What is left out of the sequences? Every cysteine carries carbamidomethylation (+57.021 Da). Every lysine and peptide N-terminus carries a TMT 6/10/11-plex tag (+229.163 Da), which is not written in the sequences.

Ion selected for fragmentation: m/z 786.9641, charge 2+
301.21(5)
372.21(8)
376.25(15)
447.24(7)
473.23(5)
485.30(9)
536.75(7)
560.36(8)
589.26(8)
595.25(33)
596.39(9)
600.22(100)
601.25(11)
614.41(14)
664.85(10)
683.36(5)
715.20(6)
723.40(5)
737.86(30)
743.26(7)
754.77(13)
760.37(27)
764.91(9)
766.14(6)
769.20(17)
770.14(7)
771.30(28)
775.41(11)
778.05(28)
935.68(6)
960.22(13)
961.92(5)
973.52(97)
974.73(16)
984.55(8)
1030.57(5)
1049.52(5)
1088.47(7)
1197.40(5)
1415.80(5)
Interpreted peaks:
y1: 376.25
y2: 447.24
y3: 560.36
y7: 973.52
y8: 1088.47
b1: 301.21
b2: 372.21
b3: 485.30
b4: 600.22
p-H2O++: 778.05
b4 iso1: 601.25
Candidate peptides:
1. AALDPGCVLAK (confidence 99%)
PTMs: only the fixed ones; Elemental formula: C64[13C]8H123N15[15N]2O19S; Theoretical neutral mass: 1571.9111 Da; Precursor error: +1.6 ppm; Share of listed intensity explained: 47%; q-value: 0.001; From protein: Acetyl-CoA carboxylase 1 (ACACA, Q13085); Organism: Homo sapiens

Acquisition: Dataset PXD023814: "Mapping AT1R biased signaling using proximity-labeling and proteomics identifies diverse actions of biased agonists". Sample from Homo sapiens. Sample details: material: cells (streptavidin-enriched proximity-labeled proteins); genotype: doxycycline-inducible AT1R-APEX overexpression; extract: biotin-streptavidin enrichment; method: TMT multiplexed labeling, Orbitrap. For digestion, trypsin was used. The method of fragmentation was CID. MS2 resolution: low (0.5 m/z tolerance).